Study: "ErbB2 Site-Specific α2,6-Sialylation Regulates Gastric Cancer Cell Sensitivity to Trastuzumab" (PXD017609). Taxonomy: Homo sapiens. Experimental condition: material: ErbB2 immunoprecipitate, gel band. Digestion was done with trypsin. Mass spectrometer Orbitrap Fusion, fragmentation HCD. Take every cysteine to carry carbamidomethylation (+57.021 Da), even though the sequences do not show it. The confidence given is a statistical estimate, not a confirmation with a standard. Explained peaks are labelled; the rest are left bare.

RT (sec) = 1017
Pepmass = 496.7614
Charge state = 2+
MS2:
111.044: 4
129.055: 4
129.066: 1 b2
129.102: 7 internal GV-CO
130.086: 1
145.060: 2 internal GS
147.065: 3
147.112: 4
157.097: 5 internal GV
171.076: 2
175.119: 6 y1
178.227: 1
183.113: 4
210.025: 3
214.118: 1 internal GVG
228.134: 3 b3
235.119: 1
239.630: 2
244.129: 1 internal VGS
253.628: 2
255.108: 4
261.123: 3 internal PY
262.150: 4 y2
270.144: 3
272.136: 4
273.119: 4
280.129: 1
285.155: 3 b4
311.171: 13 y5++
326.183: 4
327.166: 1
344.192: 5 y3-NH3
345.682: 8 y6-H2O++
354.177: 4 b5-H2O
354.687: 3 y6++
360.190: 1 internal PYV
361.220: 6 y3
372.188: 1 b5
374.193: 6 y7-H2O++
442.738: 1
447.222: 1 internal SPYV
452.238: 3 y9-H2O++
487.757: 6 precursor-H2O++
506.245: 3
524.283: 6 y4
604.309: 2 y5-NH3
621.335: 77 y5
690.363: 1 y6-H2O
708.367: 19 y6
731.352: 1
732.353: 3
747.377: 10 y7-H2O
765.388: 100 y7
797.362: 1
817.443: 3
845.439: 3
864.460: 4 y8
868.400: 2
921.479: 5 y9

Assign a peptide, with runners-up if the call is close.
  AGVGSPYVSR: 99%

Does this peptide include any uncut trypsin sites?
The peptide contains none.

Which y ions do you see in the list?
y1, y2, y3, y4, y5, y6, y7, y8 and y9.